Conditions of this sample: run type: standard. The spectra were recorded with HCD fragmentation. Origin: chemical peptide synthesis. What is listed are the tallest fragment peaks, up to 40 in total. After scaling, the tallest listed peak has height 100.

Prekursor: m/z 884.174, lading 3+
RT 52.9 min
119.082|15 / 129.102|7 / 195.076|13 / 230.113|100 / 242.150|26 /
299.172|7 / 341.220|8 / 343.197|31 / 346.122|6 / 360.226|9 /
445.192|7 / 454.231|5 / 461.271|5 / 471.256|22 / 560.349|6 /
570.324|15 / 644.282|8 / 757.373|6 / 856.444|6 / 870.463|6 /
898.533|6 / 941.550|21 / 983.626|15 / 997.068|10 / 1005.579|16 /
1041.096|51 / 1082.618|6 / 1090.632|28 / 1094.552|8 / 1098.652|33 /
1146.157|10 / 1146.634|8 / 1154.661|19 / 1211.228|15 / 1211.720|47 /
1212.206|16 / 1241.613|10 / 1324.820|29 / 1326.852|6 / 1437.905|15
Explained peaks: 129.102 y1-H2O; 230.113 b2; 242.150 internal QL; 299.172 internal QVA; 341.220 internal LQV; 343.197 b3; 346.122 internal SEE; 445.192 internal SEEV; 454.231 b4-NH3; 461.271 y4; 471.256 b4; 570.324 b5; 941.550 y17^2+; 983.626 y9; 997.068 y18-NH3^2+; 1005.579 y18^2+; 1041.096 y19^2+; 1090.632 y20^2+; 1098.652 y10; 1146.157 y21-NH3^2+; 1154.661 y21^2+; 1324.820 y12; 1437.905 y13
Suggested sequence: TQLQVAQSEEVILIDVPKVVQSVK
Estimated probability: 99%
Not ruled out: none
Mods: none
Elemental formula: C118H204N30O38
Calculated monoisotopic mass: 2649.4953 Da
Order not shown by the fragments: T1-Q2, S8-V11, V16-V20, Q21-K24